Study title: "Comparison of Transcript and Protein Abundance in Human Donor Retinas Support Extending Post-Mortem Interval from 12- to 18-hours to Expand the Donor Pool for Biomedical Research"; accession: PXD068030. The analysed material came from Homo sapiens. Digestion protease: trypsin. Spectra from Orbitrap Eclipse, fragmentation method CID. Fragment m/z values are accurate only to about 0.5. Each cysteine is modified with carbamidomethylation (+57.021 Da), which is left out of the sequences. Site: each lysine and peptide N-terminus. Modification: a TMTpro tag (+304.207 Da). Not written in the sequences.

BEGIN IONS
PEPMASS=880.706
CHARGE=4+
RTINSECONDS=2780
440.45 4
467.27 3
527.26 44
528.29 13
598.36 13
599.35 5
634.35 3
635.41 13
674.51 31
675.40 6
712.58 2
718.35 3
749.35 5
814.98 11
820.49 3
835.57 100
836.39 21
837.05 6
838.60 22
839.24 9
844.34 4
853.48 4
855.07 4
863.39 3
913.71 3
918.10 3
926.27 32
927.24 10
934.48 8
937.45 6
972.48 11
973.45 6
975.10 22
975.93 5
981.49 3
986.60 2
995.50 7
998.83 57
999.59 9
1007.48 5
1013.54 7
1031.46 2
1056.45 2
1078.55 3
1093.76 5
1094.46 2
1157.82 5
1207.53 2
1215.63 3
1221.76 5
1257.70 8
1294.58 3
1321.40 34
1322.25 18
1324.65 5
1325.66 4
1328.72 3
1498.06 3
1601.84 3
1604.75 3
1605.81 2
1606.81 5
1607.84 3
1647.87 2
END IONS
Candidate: YSEATEHPGAPPQPPPPQQQAQPALAPPSAR
Est. probability: 90%
PTMs: only the fixed ones | Theoretical neutral mass: 3518.7867 Da | Bonds covered: 9 of 30 | From protein: Microtubule-associated protein 6 (MAP6, Q96JE9) | Measured neutral mass: 3518.795 Da | Stretches of unproven order: Y1-A10, P11-Q13, P14-Q18, P23-L25, P27-R31
Peak identities: 527.26 y5 | 598.36 y6 | 1007.48 y10 | 1078.55 y11 | 926.27 y18²⁺ | 674.51 b10²⁺ | 835.57 b13²⁺ | 1093.76 b18²⁺ | 1157.82 b19²⁺ | 1221.76 b20²⁺ | 1321.40 b22²⁺ | 972.48 b16-NH3²⁺ or b16-H2O²⁺ | 528.29 y5 M+1 | 599.35 y6 M+1